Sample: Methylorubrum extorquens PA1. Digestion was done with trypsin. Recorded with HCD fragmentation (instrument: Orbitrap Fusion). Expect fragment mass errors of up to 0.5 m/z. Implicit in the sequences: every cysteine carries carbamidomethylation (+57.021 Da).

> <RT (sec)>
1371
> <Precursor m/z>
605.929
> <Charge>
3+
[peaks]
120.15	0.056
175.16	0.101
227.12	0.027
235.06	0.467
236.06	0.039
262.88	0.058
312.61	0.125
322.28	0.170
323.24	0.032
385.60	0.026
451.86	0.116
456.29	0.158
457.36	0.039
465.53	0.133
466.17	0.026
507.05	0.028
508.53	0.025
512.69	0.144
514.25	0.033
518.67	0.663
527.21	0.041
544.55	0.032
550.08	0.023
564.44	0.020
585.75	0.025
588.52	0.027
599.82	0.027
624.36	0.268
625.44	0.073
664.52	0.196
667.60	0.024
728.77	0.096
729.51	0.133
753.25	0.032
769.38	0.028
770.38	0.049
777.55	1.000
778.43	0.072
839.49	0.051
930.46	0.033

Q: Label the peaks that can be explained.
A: y1 +R 175.16, y4 +GSH 456.29, y5 +A 527.21, y6 +P 624.36, y6++ 312.61, y10++ 599.82, y11++ +E 664.52, y12++ +E 728.77, y13++ +P 777.55, y13+++ 518.67, a2 235.06, y9-H2O++ or y13-H2O+++ 512.69, immonium F 120.15, y6 M+1 625.44

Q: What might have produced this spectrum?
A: DFPEEREECPAGSHR [0.99]

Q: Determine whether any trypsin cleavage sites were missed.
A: Yes, 1; the enzyme did not cut after R6.